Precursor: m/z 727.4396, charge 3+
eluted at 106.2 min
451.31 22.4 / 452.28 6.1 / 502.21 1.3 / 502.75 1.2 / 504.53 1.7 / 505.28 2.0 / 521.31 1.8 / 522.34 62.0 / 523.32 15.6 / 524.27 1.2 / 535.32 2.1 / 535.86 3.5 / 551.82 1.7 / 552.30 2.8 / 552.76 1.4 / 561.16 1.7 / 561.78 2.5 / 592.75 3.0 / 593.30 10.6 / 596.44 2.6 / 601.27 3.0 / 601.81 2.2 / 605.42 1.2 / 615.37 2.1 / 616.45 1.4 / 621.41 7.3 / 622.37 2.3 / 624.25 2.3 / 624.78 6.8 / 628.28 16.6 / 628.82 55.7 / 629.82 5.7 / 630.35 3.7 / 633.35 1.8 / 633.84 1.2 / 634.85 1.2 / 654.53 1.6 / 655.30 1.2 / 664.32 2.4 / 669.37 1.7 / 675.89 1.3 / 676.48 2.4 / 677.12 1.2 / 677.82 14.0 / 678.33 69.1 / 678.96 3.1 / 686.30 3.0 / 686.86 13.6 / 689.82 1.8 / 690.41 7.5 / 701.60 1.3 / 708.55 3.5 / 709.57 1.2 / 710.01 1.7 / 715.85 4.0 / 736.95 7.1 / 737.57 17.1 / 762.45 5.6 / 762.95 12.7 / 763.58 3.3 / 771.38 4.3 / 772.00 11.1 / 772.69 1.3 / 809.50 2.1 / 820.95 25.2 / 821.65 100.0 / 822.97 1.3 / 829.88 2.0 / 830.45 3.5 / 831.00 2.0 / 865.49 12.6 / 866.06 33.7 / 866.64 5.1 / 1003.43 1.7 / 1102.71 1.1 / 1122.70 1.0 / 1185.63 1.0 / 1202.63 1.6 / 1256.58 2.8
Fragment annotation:
  451.31 y1
  522.34 y2
  621.41 y3
  708.55 y4
  809.50 y5
  686.86 b10(2+)
  736.95 b11(2+)
  865.49 b14(2+)
  690.41 y4-H2O
  820.95 b13-H2O(2+)
  677.82 b10-H2O(2+) or b10-NH3(2+)
  452.28 y1+i
  523.32 y2+i
  622.37 y3+i
  709.57 y4+i
Peptide call: (+304.21)-VEEVLEVVGLTSVAK(+304.21) (very likely)
Modified residues: a TMTpro tag on the N-terminus and a TMTpro tag on K15
Molecular formula: C86[13C]14H172N18[15N]4O30
Calculated mass: 2179.2961 Da
Mass error: +0.4 ppm
Share of listed intensity explained: 31%
Bonds covered: 5 of 14
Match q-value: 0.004
Source protein: Putative ABC transporter ATP-binding protein (KY5_0647, A0A291Q2E5)

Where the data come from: The sample analysed here came from Streptomyces formicae. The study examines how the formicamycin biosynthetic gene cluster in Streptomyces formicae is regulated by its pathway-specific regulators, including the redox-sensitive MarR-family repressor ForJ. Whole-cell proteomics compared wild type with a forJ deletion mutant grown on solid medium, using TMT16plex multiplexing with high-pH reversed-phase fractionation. Sample conditions: material: whole-cell biomass; medium: SFM agar; time: 5 days growth. Proteins were subjected to digestion with trypsin. Note that the data were acquired on Orbitrap Eclipse with CID fragmentation. Fragment m/z values are accurate only to about 0.5.